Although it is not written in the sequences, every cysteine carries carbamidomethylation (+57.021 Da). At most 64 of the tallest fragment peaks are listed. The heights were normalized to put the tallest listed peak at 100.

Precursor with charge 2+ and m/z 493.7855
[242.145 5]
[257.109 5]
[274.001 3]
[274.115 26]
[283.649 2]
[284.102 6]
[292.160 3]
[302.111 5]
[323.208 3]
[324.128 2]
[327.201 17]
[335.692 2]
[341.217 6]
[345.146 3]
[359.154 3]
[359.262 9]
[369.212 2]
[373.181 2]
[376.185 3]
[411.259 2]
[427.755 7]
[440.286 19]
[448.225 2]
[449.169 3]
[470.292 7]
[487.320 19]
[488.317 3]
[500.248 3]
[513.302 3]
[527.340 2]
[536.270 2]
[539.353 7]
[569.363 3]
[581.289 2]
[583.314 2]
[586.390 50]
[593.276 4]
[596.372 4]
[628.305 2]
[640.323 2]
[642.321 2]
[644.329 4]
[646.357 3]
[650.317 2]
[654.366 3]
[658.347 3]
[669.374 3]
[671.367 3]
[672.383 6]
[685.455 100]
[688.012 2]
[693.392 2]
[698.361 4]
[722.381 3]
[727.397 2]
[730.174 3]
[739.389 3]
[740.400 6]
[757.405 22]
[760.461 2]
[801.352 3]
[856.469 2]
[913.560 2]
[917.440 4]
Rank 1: DWVVQIVK (98%)
Mods: none
Elemental formula: C47H75N11O12
Theoretical neutral mass: 985.5597 Da
Precursor mass error: -3.3 ppm
Matched intensity: 63%
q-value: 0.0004
Precursor neutral mass: 985.556 Da
Fragment matches: 359.262 -> y3+, 487.320 -> y4+, 586.390 -> y5+, 685.455 -> y6+, 302.111 -> b2+, 500.248 -> b4+, 628.305 -> b5+, 470.292 -> y4-NH3+, 569.363 -> y5-NH3+, 427.755 -> y7-NH3++, 284.102 -> b2-H2O+, 274.115 -> a2+, 373.181 -> a3+, 327.201 -> VVQ internal, 341.217 -> VQI internal, 440.286 -> VVQI internal

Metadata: The sample was digested using trypsin. Run on timsTOF Pro.